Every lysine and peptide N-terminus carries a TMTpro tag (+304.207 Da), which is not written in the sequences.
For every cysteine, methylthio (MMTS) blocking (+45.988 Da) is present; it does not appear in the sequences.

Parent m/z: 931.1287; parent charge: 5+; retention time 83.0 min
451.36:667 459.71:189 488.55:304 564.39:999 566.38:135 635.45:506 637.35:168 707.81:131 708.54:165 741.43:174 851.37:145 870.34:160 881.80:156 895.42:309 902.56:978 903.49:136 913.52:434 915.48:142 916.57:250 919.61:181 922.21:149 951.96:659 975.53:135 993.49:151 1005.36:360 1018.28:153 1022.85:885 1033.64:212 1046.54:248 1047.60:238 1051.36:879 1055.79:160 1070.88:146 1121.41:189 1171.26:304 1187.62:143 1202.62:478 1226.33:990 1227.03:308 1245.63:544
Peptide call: KQGFDLNVPGGEIDASLKAPDVDVNIAGPDAALK (prob. 90%)
PTMs: only the fixed ones
Calculated monoisotopic mass: 4650.6015 Da
Precursor error: +1.2 ppm
Matched intensity: 40%
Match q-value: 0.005
Source protein: Neuroblast differentiation-associated protein AHNAK (AHNAK, Q09666)
Protein's organism: Homo sapiens
Neutral mass: 4650.607 Da
Assigned peaks:
564.39	y(2)
1022.85	b(21)^3
451.36	y(1)
951.96	b(19)^3
1245.63	b(28)^3
635.45	y(3)
488.55	y(7)^2
1046.54	y(8)
459.71	y(6)^2
637.35	y(10)^2
1055.79	b(22)^3
975.53	y(7)

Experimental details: Sample origin: Homo sapiens. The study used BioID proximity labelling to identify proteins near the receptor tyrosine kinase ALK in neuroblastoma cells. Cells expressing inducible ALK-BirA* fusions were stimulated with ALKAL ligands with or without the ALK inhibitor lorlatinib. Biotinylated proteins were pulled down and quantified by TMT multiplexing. Recorded for this sample: strain: neuroblastoma cell line expressing inducible ALK-BirA*; material: cells; extract: streptavidin pull-down of biotinylated proteins. Protease used: trypsin. Fragmentation: CID; instrument: Orbitrap Fusion Lumos. MS2 resolution: low (0.5 m/z tolerance).